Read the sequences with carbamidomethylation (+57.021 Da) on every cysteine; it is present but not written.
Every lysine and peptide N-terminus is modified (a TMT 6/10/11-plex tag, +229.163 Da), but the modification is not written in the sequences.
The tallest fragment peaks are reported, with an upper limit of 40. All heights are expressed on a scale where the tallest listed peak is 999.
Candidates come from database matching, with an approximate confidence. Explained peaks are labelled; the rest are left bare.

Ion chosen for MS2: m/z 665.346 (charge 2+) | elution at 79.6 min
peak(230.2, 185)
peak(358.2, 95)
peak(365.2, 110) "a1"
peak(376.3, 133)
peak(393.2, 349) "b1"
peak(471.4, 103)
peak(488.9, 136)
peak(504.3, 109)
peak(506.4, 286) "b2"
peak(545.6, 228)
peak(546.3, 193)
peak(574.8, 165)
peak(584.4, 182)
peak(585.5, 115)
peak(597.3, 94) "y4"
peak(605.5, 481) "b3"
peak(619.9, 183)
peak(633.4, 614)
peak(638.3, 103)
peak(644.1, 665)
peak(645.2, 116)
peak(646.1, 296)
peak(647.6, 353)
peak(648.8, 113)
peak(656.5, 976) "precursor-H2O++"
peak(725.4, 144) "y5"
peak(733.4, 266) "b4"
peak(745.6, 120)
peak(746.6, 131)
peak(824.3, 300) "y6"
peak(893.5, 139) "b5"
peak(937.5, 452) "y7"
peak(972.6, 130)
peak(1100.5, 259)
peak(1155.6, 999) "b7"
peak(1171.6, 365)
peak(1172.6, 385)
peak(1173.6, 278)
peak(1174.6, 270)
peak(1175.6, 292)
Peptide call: YLVQCFDR (confidence 99%)
Calculated monoisotopic mass: 1328.6750 Da
Intensity explained: 42%
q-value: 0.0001
Protein's organism: Homo sapiens
Neutral mass: 1328.677 Da

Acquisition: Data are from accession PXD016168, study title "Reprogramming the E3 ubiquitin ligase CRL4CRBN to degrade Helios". Organism: Homo sapiens. Enzyme: trypsin. For these measurements the instrument was Orbitrap Fusion Lumos and fragmentation was done by CID. MS2 resolution: low (0.5 m/z tolerance).